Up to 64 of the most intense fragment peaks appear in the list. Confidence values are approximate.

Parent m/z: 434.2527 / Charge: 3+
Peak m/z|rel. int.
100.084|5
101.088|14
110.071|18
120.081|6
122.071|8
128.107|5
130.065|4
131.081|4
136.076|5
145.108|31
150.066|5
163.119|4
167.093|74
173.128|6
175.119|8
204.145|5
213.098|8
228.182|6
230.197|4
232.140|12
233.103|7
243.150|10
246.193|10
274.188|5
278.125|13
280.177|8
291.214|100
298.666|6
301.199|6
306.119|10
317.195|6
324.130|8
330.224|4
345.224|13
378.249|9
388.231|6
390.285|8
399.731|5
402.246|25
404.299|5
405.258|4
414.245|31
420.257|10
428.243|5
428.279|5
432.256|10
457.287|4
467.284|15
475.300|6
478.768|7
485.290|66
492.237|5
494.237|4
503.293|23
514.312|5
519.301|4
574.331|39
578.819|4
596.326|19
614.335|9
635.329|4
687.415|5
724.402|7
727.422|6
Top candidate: [iTRAQ4plex]-SISAALEH[Carbamidomethyl]K[iTRAQ4plex] [0.75]
Assignments: imm H at 110.07, cleaved tag at 145.11, a1 at 204.15, b1 at 232.14, y2++ at 243.15, y1-NH3 at 274.19, y1 at 291.21, y3-H2O++ at 298.67, int. EH[Carbamidomethyl]-H2O at 306.12, int. EH[Carbamidomethyl] at 324.13, b2 at 345.22, y5++ at 399.73, b3-H2O at 414.25, b3 at 432.26, y2-H2O at 467.28, a4 at 475.30, y7++ at 478.77, y2 at 485.29, b4 at 503.29, b5 at 574.33, y3-H2O at 596.33, y3 at 614.34, b6 at 687.42, y4 at 727.42

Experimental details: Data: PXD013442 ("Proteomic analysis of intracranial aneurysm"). The sample under study is from Homo sapiens. Experimental condition: material: brain vessel tissue; groups in itraq mix: control and three intracranial aneurysm subgroups (pooled). enzyme=trypsin. The measurements used LTQ Orbitrap as the mass spectrometer and HCD for fragmentation.